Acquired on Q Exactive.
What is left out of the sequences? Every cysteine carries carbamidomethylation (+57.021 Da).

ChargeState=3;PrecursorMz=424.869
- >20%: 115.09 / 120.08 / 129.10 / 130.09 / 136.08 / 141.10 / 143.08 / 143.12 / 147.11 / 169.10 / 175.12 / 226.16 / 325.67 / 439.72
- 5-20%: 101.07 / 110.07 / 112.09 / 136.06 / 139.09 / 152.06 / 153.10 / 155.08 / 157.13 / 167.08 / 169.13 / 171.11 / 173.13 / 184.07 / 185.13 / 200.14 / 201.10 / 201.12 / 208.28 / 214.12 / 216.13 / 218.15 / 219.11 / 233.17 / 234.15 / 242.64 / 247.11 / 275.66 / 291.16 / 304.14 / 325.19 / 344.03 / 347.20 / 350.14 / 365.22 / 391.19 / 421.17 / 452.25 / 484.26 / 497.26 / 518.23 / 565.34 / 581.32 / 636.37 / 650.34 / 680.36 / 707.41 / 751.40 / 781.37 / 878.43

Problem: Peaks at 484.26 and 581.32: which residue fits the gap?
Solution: Gap: 97.06 | Match: proline (P) | Residue mass: 97.05

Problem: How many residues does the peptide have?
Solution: Length: 11 residues.

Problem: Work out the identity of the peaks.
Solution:
ion	m/z
y1	175.12
y3	347.20
y4	484.26
y4²⁺	242.64
y5	581.32
y5²⁺	291.16
b2	169.10
y6-H3PO4	650.34
y6-H3PO4²⁺	325.67
y7-H3PO4	781.37
y7-H3PO4²⁺	391.19
y8-H3PO4	878.43
y8-H3PO4²⁺	439.72
a2	141.10
imm H	110.07
imm R-NH3	112.09

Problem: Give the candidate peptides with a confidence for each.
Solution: APKPMS[Phospho]PHATR
Match probability: 99%